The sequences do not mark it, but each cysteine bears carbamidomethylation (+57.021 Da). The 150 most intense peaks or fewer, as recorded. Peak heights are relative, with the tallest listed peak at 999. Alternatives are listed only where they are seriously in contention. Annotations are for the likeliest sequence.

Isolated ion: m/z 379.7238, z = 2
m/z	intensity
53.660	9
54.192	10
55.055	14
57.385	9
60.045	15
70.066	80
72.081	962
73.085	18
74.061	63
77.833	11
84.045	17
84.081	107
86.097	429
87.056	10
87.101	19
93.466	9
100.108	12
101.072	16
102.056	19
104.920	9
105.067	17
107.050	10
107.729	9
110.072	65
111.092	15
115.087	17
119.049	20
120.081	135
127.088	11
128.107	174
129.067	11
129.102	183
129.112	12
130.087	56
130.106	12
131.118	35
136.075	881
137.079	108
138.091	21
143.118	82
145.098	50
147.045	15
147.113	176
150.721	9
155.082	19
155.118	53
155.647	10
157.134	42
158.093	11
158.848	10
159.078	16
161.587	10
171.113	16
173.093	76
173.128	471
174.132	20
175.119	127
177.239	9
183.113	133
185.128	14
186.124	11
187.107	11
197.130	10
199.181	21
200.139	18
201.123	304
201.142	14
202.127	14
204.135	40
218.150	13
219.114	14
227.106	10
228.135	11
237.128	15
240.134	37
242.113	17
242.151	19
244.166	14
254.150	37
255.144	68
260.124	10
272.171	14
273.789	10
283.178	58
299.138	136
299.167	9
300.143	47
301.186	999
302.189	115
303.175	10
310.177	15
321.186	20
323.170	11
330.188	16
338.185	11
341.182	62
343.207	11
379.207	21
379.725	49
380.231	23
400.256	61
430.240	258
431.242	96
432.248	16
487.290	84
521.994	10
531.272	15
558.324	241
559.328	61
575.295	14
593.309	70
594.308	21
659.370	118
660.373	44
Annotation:
y1 +K	147.113
y2 +G	204.135
y3 +P	301.186
y4 +V	400.256
y5 +S	487.290
y6 +A	558.324
y7 +T	659.370
y7^2	330.188
b2 +VT	201.123
y1-H2O	129.102
y1-NH3	130.087
y2-H2O	186.124
y2-NH3	187.107
y3-H2O	283.178
y7-H2O^2	321.186
b2-H2O	183.113
b3-H2O	254.150
b4-H2O	341.182
a2	173.128
a3	244.166
precursor^2	379.725
int(PG-CO)	127.088
int(TA-CO)	145.098
int(PG)	155.082
int(AS)	159.078
int(TA)	173.093
int(VP)	197.130
int(TAS-H2O)	242.113
int(TAS)	260.124
imm S	60.045
imm P	70.066
imm V	72.081
imm T	74.061
imm K-NH3	84.081
imm V isotope	73.085
y1-H2O isotope	130.106
a2 isotope	174.132
b2 isotope	202.127
y3 isotope	302.189
y6 isotope	559.328
y7 isotope	660.373
Putative peptide: VTASVPGK, 99%
Theoretical neutral mass: 757.4334 Da; Precursor mass error: -0.5 ppm; Matched intensity: 58%; Bonds covered: 7 of 7; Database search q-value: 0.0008; Measured neutral mass: 757.433 Da; Residues whose order the peaks leave open: none

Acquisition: Cleaved with trypsin.